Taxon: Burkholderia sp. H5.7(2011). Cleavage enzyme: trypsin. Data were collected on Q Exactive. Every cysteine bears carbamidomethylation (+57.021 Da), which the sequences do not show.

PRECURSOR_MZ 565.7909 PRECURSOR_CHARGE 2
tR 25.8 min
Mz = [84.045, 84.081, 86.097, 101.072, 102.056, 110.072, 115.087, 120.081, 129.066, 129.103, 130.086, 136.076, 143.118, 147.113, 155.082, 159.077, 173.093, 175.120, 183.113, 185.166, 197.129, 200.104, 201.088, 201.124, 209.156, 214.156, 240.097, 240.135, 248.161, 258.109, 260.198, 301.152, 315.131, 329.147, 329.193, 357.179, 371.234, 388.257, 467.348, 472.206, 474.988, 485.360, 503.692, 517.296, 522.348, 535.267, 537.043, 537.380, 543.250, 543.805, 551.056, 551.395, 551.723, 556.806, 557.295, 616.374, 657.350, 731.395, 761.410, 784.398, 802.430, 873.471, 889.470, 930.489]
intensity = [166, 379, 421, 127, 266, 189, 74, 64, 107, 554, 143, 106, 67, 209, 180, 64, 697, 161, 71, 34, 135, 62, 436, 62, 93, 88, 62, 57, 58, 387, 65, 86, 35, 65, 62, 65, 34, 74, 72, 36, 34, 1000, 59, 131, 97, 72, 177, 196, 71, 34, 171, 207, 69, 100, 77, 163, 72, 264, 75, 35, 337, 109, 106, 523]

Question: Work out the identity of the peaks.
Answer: y1 +K (147.113), y2 +I (260.198), y3 +Q (388.257), y4 +E (517.296), y5 +V (616.374), y6 +D (731.395), y7 +A (802.430), y8 +A (873.471), y9 +G (930.489), b2 +AE (201.088), b3 +G (258.109), b4 +A (329.147), y1-H2O (129.103), y1-NH3 (130.086), y3-NH3 (371.234), b3-H2O (240.097), a2 (173.093), a4 (301.152), GA internal (129.066), GAA internal (200.104), GAAD internal (315.131), VEQ internal (357.179), DVEQ internal (472.206), immonium E-H2O (84.045), immonium K-NH3 (84.081), immonium L/I (86.097), immonium Q (101.072), immonium E (102.056)

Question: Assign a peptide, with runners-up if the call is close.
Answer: AEGAADVEQIK - very strong, 99%

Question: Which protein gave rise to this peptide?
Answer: Protein HflC (VL15_16740, A0A0J5WVT3, Burkholderia cepacia), residues 197 to 207 (other genes whose proteins hold it: 9).